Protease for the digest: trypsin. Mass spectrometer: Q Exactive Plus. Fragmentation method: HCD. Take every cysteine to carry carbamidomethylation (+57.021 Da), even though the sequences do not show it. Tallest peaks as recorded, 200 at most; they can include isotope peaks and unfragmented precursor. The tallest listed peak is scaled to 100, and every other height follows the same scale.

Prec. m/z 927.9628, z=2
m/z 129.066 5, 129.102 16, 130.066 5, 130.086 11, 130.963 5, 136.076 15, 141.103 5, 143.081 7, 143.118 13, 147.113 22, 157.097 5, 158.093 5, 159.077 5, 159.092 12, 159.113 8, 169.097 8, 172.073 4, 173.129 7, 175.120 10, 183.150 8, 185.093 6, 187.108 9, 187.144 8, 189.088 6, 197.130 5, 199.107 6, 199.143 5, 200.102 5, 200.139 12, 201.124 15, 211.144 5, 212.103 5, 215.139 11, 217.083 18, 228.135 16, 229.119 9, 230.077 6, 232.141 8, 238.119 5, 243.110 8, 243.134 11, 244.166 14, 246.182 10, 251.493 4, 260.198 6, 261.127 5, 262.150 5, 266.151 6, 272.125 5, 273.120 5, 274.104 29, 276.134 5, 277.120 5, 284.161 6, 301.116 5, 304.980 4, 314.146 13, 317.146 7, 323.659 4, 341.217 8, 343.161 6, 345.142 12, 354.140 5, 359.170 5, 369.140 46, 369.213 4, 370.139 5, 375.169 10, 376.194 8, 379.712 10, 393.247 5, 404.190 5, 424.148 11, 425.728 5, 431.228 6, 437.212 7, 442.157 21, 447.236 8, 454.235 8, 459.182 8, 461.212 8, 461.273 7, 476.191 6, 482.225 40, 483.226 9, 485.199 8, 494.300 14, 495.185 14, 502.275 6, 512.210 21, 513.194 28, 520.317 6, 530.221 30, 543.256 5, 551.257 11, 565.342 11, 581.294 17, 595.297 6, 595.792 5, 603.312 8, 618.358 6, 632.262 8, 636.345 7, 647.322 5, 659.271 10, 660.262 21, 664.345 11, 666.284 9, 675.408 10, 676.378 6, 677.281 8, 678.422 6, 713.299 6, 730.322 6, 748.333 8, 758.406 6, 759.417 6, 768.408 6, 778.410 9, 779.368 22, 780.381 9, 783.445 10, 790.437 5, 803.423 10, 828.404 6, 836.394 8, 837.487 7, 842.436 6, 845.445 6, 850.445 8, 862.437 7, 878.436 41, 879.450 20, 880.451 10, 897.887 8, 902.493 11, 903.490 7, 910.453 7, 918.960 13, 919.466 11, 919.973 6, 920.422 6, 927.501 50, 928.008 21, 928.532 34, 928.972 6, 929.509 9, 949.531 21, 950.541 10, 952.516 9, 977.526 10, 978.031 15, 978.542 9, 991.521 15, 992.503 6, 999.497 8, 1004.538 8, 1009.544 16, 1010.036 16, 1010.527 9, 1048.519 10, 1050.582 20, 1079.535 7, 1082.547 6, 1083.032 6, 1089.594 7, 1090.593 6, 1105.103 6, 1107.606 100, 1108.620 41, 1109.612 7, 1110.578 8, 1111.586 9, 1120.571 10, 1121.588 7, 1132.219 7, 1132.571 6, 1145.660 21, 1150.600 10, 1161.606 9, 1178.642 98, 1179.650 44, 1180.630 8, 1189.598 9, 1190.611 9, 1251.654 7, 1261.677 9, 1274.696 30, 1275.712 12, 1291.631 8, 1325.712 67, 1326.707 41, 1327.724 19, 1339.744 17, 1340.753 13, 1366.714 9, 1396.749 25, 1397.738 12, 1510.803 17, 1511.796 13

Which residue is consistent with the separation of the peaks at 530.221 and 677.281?
The gap equals 147.060 and corresponds to phenylalanine (F), which has a residue mass of 147.068.

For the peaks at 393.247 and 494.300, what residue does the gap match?
The gap amounts to 101.053; the matching residue is threonine (T) at residue mass 101.048.

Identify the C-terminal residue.
K = lysine.

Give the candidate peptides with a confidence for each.
1. SEGANAFAGTAAELATFVK 99%

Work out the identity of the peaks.
129.066 int GA, 129.102 y1-H2O, 130.086 y1-NH3, 143.081 int AA, 147.113 y1, 159.077 int GT, 189.088 a2, 215.139 int EL-CO, 217.083 b2, 243.110 int GAN, 243.134 int EL, 246.182 y2, 272.125 int AAE, 274.104 b3, 276.134 int FAG, 314.146 int GANA, 317.146 a4, 345.142 b4, 393.247 y3, 442.157 b5-NH3, 459.182 b5, 494.300 y4, 512.210 b6-H2O, 513.194 b6-NH3, 530.221 b6, 565.342 y5, 659.271 b7-H2O, 660.262 b7-NH3, 677.281 b7, 678.422 y6, 730.322 b8-H2O, 748.333 b8, 790.437 y7-NH3, 918.960 p-H2O^2, 919.466 p-H2O^2 13C, 919.973 p-H2O^2 13C2, 949.531 y9, 950.541 y9 13C, 1050.582 y10, 1089.594 y11-H2O, 1090.593 y11-H2O 13C, 1107.606 y11, 1161.606 y12-NH3, 1178.642 y12, 1179.650 y12 13C, 1325.712 y13, 1326.707 y13 13C, 1396.749 y14, 1510.803 y15, 1511.796 y15 13C

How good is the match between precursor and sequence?
Using the theoretical m/z of 927.9652, one obtains an error of -2.6 ppm.